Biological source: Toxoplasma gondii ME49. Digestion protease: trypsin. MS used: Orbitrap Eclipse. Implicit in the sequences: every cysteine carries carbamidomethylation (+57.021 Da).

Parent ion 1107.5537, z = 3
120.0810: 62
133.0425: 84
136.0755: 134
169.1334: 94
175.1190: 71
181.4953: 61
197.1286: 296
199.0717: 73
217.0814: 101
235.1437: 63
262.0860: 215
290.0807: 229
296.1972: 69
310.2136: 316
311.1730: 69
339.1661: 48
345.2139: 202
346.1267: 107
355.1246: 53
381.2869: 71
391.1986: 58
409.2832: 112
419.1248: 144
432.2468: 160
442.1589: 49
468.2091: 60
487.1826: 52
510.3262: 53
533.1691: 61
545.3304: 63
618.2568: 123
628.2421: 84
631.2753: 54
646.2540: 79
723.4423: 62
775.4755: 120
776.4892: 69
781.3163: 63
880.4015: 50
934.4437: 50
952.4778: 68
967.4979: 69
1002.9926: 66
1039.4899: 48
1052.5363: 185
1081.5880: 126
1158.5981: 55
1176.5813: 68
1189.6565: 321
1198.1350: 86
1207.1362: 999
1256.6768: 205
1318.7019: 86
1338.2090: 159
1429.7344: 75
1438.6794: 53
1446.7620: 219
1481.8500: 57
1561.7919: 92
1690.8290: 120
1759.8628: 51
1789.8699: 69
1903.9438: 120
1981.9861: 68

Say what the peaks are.
y3 +PTK	345.2139
y4 +S	432.2468
y5 +L	545.3304
y10	1189.6565
y11 +E	1318.7019
y12 +Q	1446.7620
y13 +D	1561.7919
y14 +E	1690.8290
y16 +NV	1903.9438
y16^2	952.4778
y17^2 +T	1002.9926
y18^2 +V	1052.5363
y20^2 +VI	1158.5981
y21^2 +P	1207.1362
y22^2 +V	1256.6768
y23^2 +Y	1338.2090
b2 +CE	290.0807
b3 +E	419.1248
b5 +GG	533.1691
b6 +L	646.2540
b16	1759.8628
y12-17	1429.7344
y21-18^2	1198.1350
b6-18	628.2421
a1	133.0425
a2	262.0860
a6	618.2568
VP-28 internal	169.1334
VP internal	197.1286
VPV internal	296.1972
PVI internal	310.2136
GGLY internal	391.1986
VPVI internal	409.2832
PVIVT internal	510.3262
immonium Y	136.0755

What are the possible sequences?
CEEGGLYVPVIVTNVEDQEPYRVELSPTK, probability 99%

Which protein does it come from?
Transmembrane protein (TGME49_204340, S8F2P8), residues 290 to 318.